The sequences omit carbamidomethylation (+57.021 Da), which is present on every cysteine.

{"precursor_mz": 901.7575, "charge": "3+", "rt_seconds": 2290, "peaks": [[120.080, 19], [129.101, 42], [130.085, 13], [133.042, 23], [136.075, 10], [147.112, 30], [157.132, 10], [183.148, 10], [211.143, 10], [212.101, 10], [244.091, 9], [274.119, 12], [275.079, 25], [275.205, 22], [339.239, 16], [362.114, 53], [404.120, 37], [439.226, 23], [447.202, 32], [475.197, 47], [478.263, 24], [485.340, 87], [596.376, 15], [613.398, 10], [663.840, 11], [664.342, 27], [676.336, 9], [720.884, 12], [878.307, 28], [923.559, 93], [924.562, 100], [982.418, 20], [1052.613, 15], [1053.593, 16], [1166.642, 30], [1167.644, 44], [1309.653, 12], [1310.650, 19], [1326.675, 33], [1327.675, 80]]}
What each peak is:
147.11	y1+ +K
478.26	y4+ +PYA
982.42	y9+
676.34	b6+
129.10	y1-H2O+
130.09	y1-NH3+
120.08	F immonium
133.04	C(cam) immonium
136.08	Y immonium
Suggested sequence: GSQFKQPLLEFSGACAGCGETPYAK
Certainty: low
Measured neutral mass: 2702.251 Da

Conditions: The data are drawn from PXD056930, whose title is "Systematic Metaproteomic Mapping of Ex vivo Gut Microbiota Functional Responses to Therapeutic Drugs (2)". Conditions of this sample: organism: human gut metagenome; material: feces (ex vivo cultured gut microbiota). Digestion was done with trypsin. The instrument was Orbitrap Exploris 480, and the fragmentation method was HCD.